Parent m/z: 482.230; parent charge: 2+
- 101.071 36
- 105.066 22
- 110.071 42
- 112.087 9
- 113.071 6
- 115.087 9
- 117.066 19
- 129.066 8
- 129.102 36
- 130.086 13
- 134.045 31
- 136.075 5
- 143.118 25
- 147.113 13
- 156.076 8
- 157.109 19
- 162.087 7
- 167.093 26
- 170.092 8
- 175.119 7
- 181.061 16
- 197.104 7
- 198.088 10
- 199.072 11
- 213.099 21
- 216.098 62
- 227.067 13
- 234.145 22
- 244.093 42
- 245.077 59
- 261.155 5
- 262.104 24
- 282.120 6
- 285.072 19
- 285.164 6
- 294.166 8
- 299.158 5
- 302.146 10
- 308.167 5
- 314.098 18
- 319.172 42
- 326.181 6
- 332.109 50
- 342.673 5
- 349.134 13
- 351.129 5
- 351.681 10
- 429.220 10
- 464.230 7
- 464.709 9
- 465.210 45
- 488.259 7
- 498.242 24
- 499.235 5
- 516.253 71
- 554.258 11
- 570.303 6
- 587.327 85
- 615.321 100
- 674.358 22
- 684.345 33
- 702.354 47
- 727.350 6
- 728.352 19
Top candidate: RQGSSVSQD
Confidence: 0.99
PTMs: none
Calculated monoisotopic mass: 962.4417 Da
Backbone bonds with an ion: 6 of 8
From protein: Filaggrin (FLG, P20930)
Taxon: Homo sapiens
Neutral mass: 962.445 Da
Termini: one end was not made by the enzyme
Stretches of unproven order: R1-Q2, G3-S4
Peak labels:
- y1, 134.045
- y2, 262.104
- y3, 349.134
- b2, 285.164
- b4, 429.220
- b5, 516.253
- b6, 615.321
- b6^2+, 308.167
- b7, 702.354
- b7^2+, 351.681
- y2-H2O, 244.093
- y2-NH3, 245.077
- y3-NH3, 332.109
- b5-H2O, 498.242
- b6-H2O^2+, 299.158
- b7-H2O, 684.345
- b7-H2O^2+, 342.673
- a5, 488.259
- a6, 587.327
- a7, 674.358
- imm Q, 101.071
- imm R-NH3, 112.087

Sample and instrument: The sample is from Homo sapiens. Sample details: material: skin stratum corneum (tape strip); clinical group: actinic keratosis lesion. Digestion was done with trypsin. Acquired on Q Exactive with HCD.